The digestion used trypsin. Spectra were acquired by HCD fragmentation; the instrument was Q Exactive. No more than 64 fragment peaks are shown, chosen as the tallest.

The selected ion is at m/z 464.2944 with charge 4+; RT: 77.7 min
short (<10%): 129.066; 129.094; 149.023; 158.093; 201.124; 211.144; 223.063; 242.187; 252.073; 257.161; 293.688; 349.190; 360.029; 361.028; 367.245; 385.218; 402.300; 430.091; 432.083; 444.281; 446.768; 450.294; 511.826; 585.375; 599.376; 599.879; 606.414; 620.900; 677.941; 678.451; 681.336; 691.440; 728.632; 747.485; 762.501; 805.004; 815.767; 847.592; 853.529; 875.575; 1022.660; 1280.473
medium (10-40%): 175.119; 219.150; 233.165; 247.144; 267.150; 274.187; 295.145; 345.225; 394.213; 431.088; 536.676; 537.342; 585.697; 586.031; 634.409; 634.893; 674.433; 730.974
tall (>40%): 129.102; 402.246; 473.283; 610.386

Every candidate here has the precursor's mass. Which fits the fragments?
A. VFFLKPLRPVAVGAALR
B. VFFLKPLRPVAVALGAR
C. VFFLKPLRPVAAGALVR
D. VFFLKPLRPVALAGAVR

D, peptide VFFLKPLRPVALAGAVR. Matched b and y ions per candidate: 12 for A, 13 for B, 13 for C and 17 for D.

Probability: 0.99
Fragment annotation:
int AG	129.066
y1-NH3	158.093
y1	175.119
int PL	211.144
a2	219.150
int LK	242.187
b2	247.144
y2-NH3	257.161
int FF-CO	267.150
y2	274.187
y6(2+)	293.688
int FF	295.145
y3	345.225
int PLR	367.245
y4-NH3	385.218
b3	394.213
y4	402.246
y5	473.283
y15(3+)	536.676
y16(3+)	585.697
y16(3+) isotope	586.031
b10(2+)	599.376
b10(2+) isotope	599.879
y12(2+)	610.386
int PLRPVA	634.409
b11(2+)	634.893
y13(2+)	674.433
b12(2+)	691.440
y14(2+)	730.974
y9	853.529